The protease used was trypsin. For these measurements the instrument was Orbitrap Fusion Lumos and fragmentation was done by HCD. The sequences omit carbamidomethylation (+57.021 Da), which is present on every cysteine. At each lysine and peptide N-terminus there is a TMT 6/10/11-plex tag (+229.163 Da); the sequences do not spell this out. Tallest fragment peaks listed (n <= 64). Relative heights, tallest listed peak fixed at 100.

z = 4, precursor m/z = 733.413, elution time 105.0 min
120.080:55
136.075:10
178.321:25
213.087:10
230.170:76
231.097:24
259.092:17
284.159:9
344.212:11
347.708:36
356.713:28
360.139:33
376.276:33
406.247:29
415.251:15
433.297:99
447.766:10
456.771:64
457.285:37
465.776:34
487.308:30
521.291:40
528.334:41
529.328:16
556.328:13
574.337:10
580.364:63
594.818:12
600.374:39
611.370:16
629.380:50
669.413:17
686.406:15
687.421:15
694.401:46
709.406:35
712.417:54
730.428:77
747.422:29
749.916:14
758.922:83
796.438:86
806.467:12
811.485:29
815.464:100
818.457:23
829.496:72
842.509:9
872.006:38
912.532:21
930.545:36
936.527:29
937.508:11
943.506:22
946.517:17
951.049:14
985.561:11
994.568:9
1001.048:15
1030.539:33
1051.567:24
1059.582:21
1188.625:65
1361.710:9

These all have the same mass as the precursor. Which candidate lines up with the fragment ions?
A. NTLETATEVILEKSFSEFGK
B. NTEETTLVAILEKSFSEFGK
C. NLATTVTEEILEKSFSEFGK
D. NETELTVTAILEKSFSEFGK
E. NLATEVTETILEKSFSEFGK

C; NLATTVTEEILEKSFSEFGK. Number of matched b and y ions: 15 for A, 15 for B, 24 for C, 15 for D and 17 for E.

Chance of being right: 99%
What each peak is:
Imm-F 120.080
internal TE-H2O 213.087
cleaved tag 230.170
internal TE 231.097
internal EE 259.092
b(1) 344.212
internal TEE 360.139
y(1) 376.276
y(2) 433.297
internal EK 487.308
b(3) 528.334
internal EKS-H2O 556.328
internal EKS 574.337
y(3) 580.364
b(4)-H2O 611.370
b(4) 629.380
internal LEKS 687.421
y(8)(2+) 694.401
y(4) 709.406
b(5)-H2O 712.417
b(5) 730.428
y(9)-H2O(2+) 749.916
y(9)(2+) 758.922
y(5) 796.438
y(10)-H2O(2+) 806.467
b(6)-H2O 811.485
y(10)(2+) 815.464
b(6) 829.496
y(11)(2+) 872.006
b(7)-H2O 912.532
b(7) 930.545
y(12)(2+) 936.527
y(6) 943.506
b(13)(2+) 951.049
b(14)-H2O(2+) 985.561
b(14)(2+) 994.568
y(13)(2+) 1001.048
y(7) 1030.539
y(14)(2+) 1051.567
b(8) 1059.582
b(9) 1188.625